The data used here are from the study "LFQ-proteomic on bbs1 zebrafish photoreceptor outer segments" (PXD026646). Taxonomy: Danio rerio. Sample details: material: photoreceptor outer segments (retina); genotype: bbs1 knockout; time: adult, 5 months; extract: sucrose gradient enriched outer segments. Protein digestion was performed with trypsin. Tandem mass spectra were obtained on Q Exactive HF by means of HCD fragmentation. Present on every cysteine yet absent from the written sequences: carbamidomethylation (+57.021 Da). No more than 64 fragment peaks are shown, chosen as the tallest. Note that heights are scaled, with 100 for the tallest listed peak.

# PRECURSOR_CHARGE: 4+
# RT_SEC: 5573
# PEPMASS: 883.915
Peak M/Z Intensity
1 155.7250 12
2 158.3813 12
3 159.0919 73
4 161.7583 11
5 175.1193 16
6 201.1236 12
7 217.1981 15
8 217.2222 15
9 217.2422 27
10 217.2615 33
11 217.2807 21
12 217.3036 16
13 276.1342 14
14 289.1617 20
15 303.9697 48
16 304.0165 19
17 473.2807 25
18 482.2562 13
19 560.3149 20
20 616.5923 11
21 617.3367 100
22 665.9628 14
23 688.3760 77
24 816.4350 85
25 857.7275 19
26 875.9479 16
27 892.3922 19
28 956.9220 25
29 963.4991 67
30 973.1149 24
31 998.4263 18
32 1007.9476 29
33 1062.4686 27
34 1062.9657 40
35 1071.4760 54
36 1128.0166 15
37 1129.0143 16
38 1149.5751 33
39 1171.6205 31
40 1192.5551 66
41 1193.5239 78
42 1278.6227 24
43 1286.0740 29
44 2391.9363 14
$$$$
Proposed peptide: HTDGSSETIELNHTFNETQIEWFQAGSALNR - 90%
Molecular formula: C152H226N44O54
Calculated monoisotopic mass: 3531.6291 Da
Backbone bonds with an ion: 13 of 30
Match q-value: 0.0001
Neutral mass: 3531.631 Da
Residues the ladder does not order: H1-N16, T18-Q19, A28-L29
Peak annotations: 175.1193 y1, 289.1617 y2, 473.2807 y4, 560.3149 y5, 617.3367 y6, 688.3760 y7, 816.4350 y8, 963.4991 y9, 482.2562 y9²⁺, 1149.5751 y10, 1278.6227 y11, 892.3922 b16²⁺, 956.9220 b17²⁺, 1071.4760 b19²⁺, 1128.0166 b20²⁺, 1192.5551 b21²⁺, 998.4263 b18-H2O²⁺, 1062.4686 b19-H2O²⁺, 1062.9657 b19-NH3²⁺, 276.1342 int. FQ, 159.0919 W immonium